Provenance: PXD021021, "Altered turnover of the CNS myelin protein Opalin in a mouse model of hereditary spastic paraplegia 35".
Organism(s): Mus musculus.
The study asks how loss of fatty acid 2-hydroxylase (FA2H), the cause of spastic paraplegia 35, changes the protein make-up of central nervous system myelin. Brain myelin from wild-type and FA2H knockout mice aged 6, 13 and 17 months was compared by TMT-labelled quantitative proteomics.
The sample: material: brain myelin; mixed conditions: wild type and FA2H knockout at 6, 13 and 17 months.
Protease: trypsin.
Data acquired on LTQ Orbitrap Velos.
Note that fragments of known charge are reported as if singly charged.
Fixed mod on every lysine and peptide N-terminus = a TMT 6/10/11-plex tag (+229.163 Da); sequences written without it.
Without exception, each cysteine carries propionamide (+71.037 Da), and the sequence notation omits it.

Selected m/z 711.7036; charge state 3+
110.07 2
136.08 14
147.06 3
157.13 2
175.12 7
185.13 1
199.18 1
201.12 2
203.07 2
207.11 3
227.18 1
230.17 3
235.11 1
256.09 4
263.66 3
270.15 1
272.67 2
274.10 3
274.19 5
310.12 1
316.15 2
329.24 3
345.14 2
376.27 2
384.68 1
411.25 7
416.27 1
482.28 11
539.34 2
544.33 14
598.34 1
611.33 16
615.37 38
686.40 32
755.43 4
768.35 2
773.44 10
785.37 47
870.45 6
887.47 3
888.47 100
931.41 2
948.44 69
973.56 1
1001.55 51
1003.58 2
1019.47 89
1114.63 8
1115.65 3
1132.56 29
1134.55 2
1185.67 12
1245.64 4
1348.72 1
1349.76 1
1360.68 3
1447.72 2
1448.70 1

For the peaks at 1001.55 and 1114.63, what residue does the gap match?
The peaks are 113.08 apart, matching leucine or isoleucine (L/I) with residue mass 113.08.

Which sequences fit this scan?
1. VSQAASDLLAYCEAHVR: 99%

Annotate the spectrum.
110.07 → imm. H
136.08 → imm. Y
157.13 → internal-LA-CO
175.12 → y1
185.13 → internal-LA
199.18 → internal-LL-CO
203.07 → internal-SD
207.11 → internal-AY-CO
227.18 → internal-LL
230.17 → intact tag
235.11 → internal-AY
256.09 → internal-ASD-H2O
274.10 → internal-ASD
274.19 → y2
316.15 → internal-SDL
329.24 → b1
345.14 → internal-AASD
384.68 → y6-NH3^2
411.25 → y3
416.27 → b2
482.28 → y4
544.33 → b3
598.34 → b4-NH3
611.33 → y5
615.37 → b4
686.40 → b5
755.43 → b6-H2O
768.35 → y6-NH3
773.44 → b6
785.37 → y6
870.45 → b7-H2O
888.47 → b7
931.41 → y7-NH3
948.44 → y7
973.56 → a8
1001.55 → b8
1019.47 → y8
1114.63 → b9
1132.56 → y9
1185.67 → b10
1245.64 → y10
1348.72 → b11
1360.68 → y11